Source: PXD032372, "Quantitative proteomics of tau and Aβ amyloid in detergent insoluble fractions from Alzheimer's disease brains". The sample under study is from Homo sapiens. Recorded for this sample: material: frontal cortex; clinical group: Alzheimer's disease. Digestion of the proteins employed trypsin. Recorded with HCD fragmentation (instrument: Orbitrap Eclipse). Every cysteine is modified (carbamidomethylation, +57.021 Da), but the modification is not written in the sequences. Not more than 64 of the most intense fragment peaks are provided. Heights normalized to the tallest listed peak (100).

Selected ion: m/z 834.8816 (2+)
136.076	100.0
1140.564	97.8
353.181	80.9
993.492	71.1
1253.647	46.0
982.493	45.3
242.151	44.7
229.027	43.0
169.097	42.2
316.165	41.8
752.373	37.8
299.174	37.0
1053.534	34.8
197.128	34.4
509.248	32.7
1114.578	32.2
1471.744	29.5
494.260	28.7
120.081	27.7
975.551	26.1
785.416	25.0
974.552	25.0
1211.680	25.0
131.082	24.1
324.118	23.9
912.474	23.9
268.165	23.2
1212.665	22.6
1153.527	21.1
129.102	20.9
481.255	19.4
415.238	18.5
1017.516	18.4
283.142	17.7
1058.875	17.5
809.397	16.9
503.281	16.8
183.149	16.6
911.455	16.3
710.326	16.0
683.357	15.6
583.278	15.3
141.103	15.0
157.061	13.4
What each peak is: y4 = 494.26 | y6 = 710.33 | y7 = 809.40 | y9 = 993.49 | y10 = 1153.53 | b3 = 353.18 | y1-H2O = 129.10 | a2 = 197.13 | imm. Y = 136.08
Suggested sequence: [-17.0265]-QLQYCPSVESPYSK
Confidence: 0.90
Mods: cyclisation to pyroglutamate on the N-terminus | Precursor error: -0.9 ppm | Intensity explained: 28% | Bond coverage: 6 of 13 | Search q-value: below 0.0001 | Protein: Catenin delta-2 (CTNND2, Q9UQB3) | Protein positions: 505-518 | Observed mass: 1667.749 Da | Stretches of unproven order: Q1-Q3, P6-S7, E9-S10, P11-K14